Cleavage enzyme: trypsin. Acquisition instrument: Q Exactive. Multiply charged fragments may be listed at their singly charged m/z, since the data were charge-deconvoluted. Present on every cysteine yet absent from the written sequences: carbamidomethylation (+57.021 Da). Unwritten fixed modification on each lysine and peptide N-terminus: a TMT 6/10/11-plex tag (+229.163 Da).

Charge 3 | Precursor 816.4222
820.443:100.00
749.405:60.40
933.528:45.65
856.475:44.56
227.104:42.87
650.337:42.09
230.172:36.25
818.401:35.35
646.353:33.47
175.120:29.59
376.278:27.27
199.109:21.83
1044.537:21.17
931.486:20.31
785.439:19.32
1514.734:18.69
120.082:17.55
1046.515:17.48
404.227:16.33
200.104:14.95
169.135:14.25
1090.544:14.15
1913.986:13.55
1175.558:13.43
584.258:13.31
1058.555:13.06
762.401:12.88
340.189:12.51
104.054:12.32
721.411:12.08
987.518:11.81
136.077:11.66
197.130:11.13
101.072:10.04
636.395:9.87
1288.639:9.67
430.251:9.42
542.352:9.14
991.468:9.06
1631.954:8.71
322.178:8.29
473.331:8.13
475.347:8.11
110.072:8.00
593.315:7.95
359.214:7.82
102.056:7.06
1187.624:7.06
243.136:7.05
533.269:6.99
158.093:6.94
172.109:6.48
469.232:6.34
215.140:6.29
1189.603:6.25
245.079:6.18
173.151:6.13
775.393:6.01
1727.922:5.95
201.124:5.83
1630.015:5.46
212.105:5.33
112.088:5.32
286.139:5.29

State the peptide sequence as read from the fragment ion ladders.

Precursor: m/z 816.4222; charge: 3+; neutral mass: 2446.245 Da.

The y series goes from the C-terminus, and its starting value is water plus a proton (19.018):
y1 175.120: +156.102 = R
y ion 404.227: +229.107 = a gap that may be Q + T (this step gives no order)
y ion 533.269: +129.042 = E
y ion 646.353: +113.084 = L/I
y ion 818.401: +172.048 = a gap that may be D + G (this step gives no order)
y ion 931.486: +113.085 = L/I
y ion 1046.515: +115.029 = D
y ion 1175.558: +129.043 = E
y ion 1288.639: +113.081 = L/I
y ion 1514.734: +226.095 = a gap that may be E + P (this step gives no order)
Beyond the last y ion, up to the whole peptide (MH+): 932.52 = a gap that this step does not resolve

Series: b; read from: N-terminus; start: a proton (1.007):
b1 359.214: +358.207 = E with the terminal +229.16
b2 430.251: +71.037 = A
b3 593.315: +163.064 = Y
b4 650.337: +57.022 = G
b5 749.405: +99.068 = V
b6 820.443: +71.038 = A
b7 933.528: +113.085 = L/I

These singly charged ions give only part of the sequence: EAYGVAL(226.095 Da)LEDL(172.048 Da)LE(229.107 Da)R. Any L could be I.

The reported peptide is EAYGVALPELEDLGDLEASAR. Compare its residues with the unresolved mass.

- PE: calculated 226.095, observed 226.095
- GD: calculated 172.048, observed 172.048
- ASA: calculated 229.106, observed 229.107
The peptide's calculated mass is 2446.243 Da.

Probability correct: 0.99
Ions assigned: 175.120 -> y1; 404.227 -> y4; 533.269 -> y5; 646.353 -> y6; 818.401 -> y8; 931.486 -> y9; 1046.515 -> y10; 1175.558 -> y11; 1288.639 -> y12; 1514.734 -> y14; 359.214 -> b1; 430.251 -> b2; 593.315 -> b3; 650.337 -> b4; 749.405 -> b5; 820.443 -> b6; 933.528 -> b7; 158.093 -> y1-NH3; 721.411 -> a5; 199.109 -> int PE-CO; 215.140 -> int EL-CO; 227.104 -> int PE; 243.136 -> int EL; 245.079 -> int ED; 286.139 -> int DLG; 322.178 -> int LPE-H2O; 340.189 -> int LPE; 469.232 -> int PELE; 584.258 -> int PELED; 102.056 -> immonium E; 112.088 -> immonium R-NH3; 136.077 -> immonium Y; 230.172 -> cleaved tag